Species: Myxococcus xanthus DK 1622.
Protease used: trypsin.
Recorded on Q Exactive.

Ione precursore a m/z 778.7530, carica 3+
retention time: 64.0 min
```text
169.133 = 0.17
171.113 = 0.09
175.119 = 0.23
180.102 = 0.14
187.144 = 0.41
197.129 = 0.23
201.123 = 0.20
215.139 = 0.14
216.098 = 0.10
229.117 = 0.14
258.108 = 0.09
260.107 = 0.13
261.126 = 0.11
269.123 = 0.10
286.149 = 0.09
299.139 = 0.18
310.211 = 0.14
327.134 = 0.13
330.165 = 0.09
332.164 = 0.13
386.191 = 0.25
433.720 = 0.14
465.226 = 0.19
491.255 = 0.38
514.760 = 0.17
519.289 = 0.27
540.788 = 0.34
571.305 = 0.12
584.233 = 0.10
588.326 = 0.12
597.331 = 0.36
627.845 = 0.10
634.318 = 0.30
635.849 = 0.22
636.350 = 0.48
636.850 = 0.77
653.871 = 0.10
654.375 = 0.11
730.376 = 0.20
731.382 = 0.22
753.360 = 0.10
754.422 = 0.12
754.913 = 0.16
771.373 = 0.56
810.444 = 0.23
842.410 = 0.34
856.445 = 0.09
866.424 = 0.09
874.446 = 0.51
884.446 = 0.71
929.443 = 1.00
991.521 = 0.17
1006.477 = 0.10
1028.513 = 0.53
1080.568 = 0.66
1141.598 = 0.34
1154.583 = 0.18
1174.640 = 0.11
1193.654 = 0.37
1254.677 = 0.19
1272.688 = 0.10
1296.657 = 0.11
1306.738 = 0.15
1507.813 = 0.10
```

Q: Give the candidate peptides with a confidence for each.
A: ERPETASLPVILVSAHDSSVAR (confidence 99%)

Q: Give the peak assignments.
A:
169.133,internal PV-CO
171.113,internal VA
175.119,y(1)
197.129,internal PV
201.123,internal SL
269.123,b(2)-NH3
286.149,b(2)
310.211,internal LPV
433.720,b(8)-H2O++
465.226,y(9)++
491.255,b(9)++
514.760,y(10)++
519.289,y(5)
540.788,b(10)++
571.305,y(11)++
588.326,b(11)-H2O++
597.331,b(11)++
627.845,y(12)++
634.318,y(6)
653.871,b(12)++
654.375,b(12)++ isotope
753.360,b(7)-H2O
842.410,y(8)
884.446,b(8)
929.443,y(9)
1028.513,y(10)
1080.568,b(10)
1141.598,y(11)
1193.654,b(11)
1254.677,y(12)
1306.738,b(12)

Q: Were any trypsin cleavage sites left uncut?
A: Missed sites: 0.

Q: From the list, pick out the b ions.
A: b2, b8, b9, b10, b11 and b12.

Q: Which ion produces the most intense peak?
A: m/z: 929.443 | Ion: y(9) | Description: the last 9 residues (SAHDSSVAR), charge 1+

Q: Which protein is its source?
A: histidine kinase (MXAN_6029, Q1CZK9), residues 656 to 677.